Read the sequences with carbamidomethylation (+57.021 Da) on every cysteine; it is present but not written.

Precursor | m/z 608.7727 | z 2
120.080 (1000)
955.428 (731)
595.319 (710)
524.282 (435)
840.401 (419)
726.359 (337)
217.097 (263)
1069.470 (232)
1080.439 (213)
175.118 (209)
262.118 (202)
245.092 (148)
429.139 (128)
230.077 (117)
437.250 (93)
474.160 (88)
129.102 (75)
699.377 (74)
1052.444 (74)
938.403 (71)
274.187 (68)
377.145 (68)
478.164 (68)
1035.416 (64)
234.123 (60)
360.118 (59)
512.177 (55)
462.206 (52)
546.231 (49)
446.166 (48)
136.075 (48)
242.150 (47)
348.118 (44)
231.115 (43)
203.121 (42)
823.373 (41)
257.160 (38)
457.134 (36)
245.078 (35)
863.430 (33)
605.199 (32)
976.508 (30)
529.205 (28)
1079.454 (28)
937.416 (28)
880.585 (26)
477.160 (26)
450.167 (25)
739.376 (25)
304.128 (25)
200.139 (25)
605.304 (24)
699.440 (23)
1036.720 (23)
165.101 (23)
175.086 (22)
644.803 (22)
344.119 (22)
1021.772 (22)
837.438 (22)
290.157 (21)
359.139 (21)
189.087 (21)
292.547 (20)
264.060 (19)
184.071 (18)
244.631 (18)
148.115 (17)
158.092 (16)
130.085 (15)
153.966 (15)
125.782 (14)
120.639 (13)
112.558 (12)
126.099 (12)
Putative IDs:
#1 FNDNMASYVR 0.99
Modified residues: none; Formula: C52H77N15O17S; Calculated monoisotopic mass: 1215.5343 Da; Mass error: -2.8 ppm; Matched intensity: 73%; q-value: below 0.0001; Organism: Flavobacterium johnsoniae; Neutral mass: 1215.531 Da; Order not shown by the fragments: none
Labelled peaks:
m/z 120.08: F immonium
m/z 136.08: Y immonium
m/z 158.09: y1-NH3
m/z 175.12: y1
m/z 230.08: internal ND
m/z 234.12: a2
m/z 245.09: b2-NH3
m/z 257.16: y2-NH3
m/z 262.12: b2
m/z 274.19: y2
m/z 344.12: internal NDN
m/z 360.12: b3-NH3
m/z 377.15: b3
m/z 437.25: y3
m/z 474.16: b4-NH3
m/z 524.28: y4
m/z 595.32: y5
m/z 605.20: b5-NH3
m/z 726.36: y6
m/z 823.37: y7-NH3
m/z 840.40: y7
m/z 937.42: y8-H2O
m/z 938.40: y8-NH3
m/z 955.43: y8
m/z 1052.44: y9-NH3
m/z 1069.47: y9

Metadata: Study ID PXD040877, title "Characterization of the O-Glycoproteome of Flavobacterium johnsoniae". This sample is of Flavobacterium johnsoniae UW101 origin. Experimental condition: strain: UW101; extract: SDS-PAGE gel bands, trypsin digest. The proteins had been digested by trypsin. MS used: Orbitrap Fusion Lumos.